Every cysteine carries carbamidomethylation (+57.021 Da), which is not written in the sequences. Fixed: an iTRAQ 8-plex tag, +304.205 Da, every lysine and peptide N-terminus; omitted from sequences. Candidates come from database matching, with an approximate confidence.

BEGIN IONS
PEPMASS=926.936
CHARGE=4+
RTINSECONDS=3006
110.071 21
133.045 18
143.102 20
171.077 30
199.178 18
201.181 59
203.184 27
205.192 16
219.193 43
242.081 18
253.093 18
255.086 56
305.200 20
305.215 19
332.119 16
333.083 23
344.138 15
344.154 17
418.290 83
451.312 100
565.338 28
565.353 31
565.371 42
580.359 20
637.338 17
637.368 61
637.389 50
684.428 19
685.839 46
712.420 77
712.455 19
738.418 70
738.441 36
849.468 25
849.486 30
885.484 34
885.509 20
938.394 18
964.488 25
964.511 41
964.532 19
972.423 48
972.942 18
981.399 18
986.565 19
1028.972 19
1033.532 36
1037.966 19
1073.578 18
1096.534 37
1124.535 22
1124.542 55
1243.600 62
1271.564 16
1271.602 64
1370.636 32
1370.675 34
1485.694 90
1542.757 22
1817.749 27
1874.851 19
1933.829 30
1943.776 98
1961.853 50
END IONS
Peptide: LFFHDCFVN[+0.9840]GCDGSILLDDTSTFTGEK (confidence 0.85)
PTMs: deamidation on N9
Monoisotopic mass: 3703.7636 Da
Share of listed intensity explained: 49%
Stretches of unproven order: C11-G13, L16-T20
Identified fragments:
y1: 451.312
y2: 580.359
y3: 637.389
y4: 738.441
y5: 885.509
y6: 986.565
y7: 1073.578
b1: 418.290
b2: 565.371
b3: 712.420
b4: 849.486
b5: 964.511
b6: 1124.542
b7: 1271.602
b8: 1370.675
b8^2: 685.839
b9: 1485.694
b10: 1542.757
b13: 1874.851
b14: 1961.853
b15^2: 1037.966
b14-H2O^2: 972.423
b15-H2O^2: 1028.972
a3: 684.428
int(HD): 253.093
int(N[+0.9840]GC): 333.083
imm. H: 110.071

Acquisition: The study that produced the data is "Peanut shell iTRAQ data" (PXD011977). Species sampled: Arachis hypogaea. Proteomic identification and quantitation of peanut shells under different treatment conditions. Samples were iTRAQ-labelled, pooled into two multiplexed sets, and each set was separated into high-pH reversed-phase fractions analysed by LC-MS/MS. The sample: run type: fraction series; material: shell; extract: high-pH reversed-phase peptide fraction; itraq channels: mixed treatment conditions. Digestion was done with trypsin. Run on TripleTOF 5600.